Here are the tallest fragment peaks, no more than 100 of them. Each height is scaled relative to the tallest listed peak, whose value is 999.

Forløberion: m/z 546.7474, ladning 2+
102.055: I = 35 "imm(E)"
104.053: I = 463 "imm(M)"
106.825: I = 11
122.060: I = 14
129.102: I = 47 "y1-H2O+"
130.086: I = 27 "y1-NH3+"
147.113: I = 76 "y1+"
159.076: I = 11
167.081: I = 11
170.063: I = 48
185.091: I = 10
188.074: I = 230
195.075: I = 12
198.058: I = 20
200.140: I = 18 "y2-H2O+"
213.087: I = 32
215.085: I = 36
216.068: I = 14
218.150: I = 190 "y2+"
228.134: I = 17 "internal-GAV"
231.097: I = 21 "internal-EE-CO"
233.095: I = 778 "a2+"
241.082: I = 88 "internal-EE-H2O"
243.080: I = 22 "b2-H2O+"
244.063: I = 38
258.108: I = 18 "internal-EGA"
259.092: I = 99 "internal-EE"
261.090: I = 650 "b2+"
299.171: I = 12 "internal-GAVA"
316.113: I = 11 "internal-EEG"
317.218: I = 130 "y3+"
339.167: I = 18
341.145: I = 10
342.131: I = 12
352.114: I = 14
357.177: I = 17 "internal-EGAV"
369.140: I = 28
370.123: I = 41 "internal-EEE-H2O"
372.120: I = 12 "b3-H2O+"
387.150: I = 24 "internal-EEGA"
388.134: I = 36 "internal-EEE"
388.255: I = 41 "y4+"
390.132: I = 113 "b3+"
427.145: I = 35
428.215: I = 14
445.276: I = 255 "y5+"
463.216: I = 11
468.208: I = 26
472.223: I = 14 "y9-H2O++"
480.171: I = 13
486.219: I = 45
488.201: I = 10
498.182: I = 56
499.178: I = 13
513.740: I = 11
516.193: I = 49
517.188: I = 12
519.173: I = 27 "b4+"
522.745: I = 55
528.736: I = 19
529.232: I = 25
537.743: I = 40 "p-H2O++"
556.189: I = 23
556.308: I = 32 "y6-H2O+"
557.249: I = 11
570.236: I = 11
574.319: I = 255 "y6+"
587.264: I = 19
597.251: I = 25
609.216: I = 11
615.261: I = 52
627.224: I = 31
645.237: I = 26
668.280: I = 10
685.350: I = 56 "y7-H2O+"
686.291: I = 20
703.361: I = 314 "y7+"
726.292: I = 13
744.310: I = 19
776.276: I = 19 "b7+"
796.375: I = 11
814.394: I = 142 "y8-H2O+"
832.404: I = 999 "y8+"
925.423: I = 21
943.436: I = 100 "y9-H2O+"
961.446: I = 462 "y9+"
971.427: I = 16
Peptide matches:
#1 MEEEEGAVAK (prob. 99%)
Modifications: none
Intensity explained: 82%
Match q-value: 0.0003
Precursor neutral mass: 1091.480 Da
Stretches of unproven order: none

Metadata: Sample details: run type: standard; material: synthetic tryptic peptide pool. The mass spectrometer used was Orbitrap Fusion ETD, with HCD as the fragmentation method. The peptides are synthetic standards.